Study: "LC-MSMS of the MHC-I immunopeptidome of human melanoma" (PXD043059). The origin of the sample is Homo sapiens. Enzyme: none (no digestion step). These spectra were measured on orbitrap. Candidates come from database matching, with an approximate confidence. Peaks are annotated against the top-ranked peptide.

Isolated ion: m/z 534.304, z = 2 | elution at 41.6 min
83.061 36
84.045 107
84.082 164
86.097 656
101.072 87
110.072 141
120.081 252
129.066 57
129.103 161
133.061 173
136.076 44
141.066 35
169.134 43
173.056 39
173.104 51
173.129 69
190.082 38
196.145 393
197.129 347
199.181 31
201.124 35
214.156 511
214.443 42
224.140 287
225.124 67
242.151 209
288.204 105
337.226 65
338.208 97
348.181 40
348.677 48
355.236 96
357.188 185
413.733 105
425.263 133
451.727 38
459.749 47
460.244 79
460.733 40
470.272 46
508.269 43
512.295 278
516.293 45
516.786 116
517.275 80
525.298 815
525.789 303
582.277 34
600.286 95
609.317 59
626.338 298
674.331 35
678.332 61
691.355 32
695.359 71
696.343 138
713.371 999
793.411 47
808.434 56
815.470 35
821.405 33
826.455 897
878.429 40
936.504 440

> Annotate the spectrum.
288.204 y2 +RL, 425.263 y3 +H, 512.295 y4 +S, 626.338 y5 +N, 713.371 y6 +S, 357.188 y6^2, 826.455 y7 +L, 413.733 y7^2, 470.272 y8^2 +L, 242.151 b2 +QL, 355.236 b3 +L, 936.504 b8, 609.317 y5-NH3, 695.359 y6-H2O, 696.343 y6-NH3, 348.181 y6-H2O^2, 348.677 y6-NH3^2, 224.140 b2-H2O, 225.124 b2-NH3, 337.226 b3-H2O, 338.208 b3-NH3, 459.749 b8-H2O^2, 460.244 b8-NH3^2, 101.072 a1, 214.156 a2, 525.298 p-H2O^2, 525.789 p-NH3^2, 173.129 int(LS-CO), 201.124 int(LS), 84.045 immonium Q-NH3, 86.097 immonium L/I, 110.072 immonium H

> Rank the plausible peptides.
QLLSNSHRL
Estimated probability: 99%